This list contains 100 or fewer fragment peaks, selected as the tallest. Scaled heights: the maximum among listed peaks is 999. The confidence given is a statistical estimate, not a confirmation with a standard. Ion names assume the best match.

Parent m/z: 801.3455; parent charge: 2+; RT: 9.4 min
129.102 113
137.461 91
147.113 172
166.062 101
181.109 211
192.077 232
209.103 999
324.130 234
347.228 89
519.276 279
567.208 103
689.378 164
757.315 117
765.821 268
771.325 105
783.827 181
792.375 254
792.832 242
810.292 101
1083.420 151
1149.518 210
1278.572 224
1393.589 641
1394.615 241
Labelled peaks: 147.113 is y1 +K, 347.228 is y3 +TV, 519.276 is y5 +GD, 689.378 is y7 +GI, 1149.518 is y11, 1278.572 is y12 +E, 1393.589 is y13 +D, 765.821 is y14^2 +H, 209.103 is b2 +AH, 324.130 is b3 +D, 567.208 is b5 +EN, 810.292 is b7 +NE, 1083.420 is b10 +CGI, 129.102 is y1-H2O, 757.315 is y14-NH3^2, 181.109 is a2, 792.832 is prec-NH3^2
Sequences that fit:
#1 AHDENNECGIGDTVK, very high
Calculated monoisotopic mass: 1600.6787 Da | Intensity explained: 78% | Cleavages seen: 10 of 14 | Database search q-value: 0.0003 | Species: Eubacterium maltosivorans | Neutral mass: 1600.676 Da

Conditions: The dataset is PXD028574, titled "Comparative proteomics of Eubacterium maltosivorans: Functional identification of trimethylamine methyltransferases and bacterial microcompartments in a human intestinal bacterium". The sample under study is from Eubacterium maltosivorans. Eubacterium maltosivorans, a human gut bacterium, was grown on different quaternary amines (carnitine, choline, betaine) and a further condition to identify proteins such as trimethylamine methyltransferases and bacterial microcompartment proteins involved in their degradation. Each condition was done in two biological replicates and analysed by shotgun proteomics. Sample conditions: material: cells; medium: basal medium with 2.5 g/L peptone and 2.5 g/L yeast extract; treatment: carnitine; dose: 20 mM; time: late exponential phase. Peptides were produced with trypsin as the protease. The spectra come from Orbitrap Exploris 480, and fragmentation was by HCD.